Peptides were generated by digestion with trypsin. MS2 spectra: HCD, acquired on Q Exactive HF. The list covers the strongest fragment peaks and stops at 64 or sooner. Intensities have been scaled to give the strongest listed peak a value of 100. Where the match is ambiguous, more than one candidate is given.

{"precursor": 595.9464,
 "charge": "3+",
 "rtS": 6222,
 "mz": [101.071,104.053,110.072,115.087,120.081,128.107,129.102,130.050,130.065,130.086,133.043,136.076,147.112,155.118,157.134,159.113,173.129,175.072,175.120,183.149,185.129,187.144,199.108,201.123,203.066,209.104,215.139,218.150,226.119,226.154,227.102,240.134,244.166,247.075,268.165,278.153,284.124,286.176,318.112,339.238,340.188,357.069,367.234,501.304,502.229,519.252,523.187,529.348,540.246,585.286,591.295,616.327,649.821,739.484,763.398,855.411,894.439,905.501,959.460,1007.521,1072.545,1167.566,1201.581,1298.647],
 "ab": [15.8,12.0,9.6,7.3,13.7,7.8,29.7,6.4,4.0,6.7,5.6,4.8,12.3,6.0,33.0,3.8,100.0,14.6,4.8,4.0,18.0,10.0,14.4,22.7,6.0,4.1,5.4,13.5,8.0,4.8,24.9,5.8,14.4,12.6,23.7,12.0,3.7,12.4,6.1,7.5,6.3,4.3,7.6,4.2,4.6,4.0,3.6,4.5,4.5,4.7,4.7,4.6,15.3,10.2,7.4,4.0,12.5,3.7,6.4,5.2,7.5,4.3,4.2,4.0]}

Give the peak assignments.
147.112: y1, 244.166: y2, 501.304: y4, 616.327: y5, 763.398: y6, 894.439: y7, 1007.521: y8, 201.123: b2, 129.102: y1-H2O, 130.086: y1-NH3, 226.154: y2-H2O, 173.129: a2, 318.112: internal MDA, 523.187: internal MFDE, 104.053: imm M, 120.081: imm F, 133.043: imm C(cam)

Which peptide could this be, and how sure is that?
TVMDATC[Carbamidomethyl]IMFDEKPK
How sure: 0.99